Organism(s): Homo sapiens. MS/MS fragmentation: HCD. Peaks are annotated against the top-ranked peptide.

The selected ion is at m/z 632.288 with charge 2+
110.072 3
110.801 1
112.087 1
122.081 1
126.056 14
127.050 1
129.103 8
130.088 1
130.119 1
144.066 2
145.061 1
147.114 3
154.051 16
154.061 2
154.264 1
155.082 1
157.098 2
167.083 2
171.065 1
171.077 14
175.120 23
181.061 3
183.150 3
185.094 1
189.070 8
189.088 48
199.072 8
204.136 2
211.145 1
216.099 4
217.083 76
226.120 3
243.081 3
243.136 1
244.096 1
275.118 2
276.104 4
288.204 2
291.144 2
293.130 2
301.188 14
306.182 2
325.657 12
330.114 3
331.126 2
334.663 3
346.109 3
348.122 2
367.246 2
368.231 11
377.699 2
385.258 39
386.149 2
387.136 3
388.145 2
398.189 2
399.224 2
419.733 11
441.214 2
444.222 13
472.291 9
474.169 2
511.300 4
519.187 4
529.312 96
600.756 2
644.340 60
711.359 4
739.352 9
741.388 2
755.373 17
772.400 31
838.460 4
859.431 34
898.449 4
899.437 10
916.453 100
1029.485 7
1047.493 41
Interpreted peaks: 175.120 -> y1 | 288.204 -> y2 | 385.258 -> y3 | 472.291 -> y4 | 529.312 -> y5 | 644.340 -> y6 | 772.400 -> y7 | 859.431 -> y8 | 916.453 -> y9 | 1047.493 -> y10 | 217.083 -> b2 | 348.122 -> b3 | 367.246 -> y3-H2O | 368.231 -> y3-NH3 | 511.300 -> y5-H2O | 755.373 -> y7-NH3 | 377.699 -> y7-H2O++ | 898.449 -> y9-H2O | 1029.485 -> y10-H2O | 199.072 -> b2-H2O | 330.114 -> b3-H2O | 387.136 -> b4-H2O | 474.169 -> b5-H2O | 189.088 -> a2 | 127.050 -> internal GS-H2O | 145.061 -> internal GS | 157.098 -> internal SP-CO | 167.083 -> internal SP-H2O | 183.150 -> internal PL-CO | 185.094 -> internal SP | 189.070 -> internal MG | 211.145 -> internal PL | 216.099 -> internal SQ | 244.096 -> internal QD | 276.104 -> internal MGS | 331.126 -> internal SQD | 388.145 -> internal GSQD | 112.087 -> Imm-R-NH3
What it could be:
#1 SEMGSQDGSPLR, probability 99%
Mods: none; Formula: C49H82N16O21S; Monoisotopic mass: 1262.5561 Da; Matched intensity: 78%; Bond coverage: 10 of 11; Source protein: Glutathione hydrolase 7 (GGT7, Q9UJ14); Residues: 75-86; Protein's organism: Homo sapiens; Observed mass: 1262.561 Da; Order not shown by the fragments: S1-E2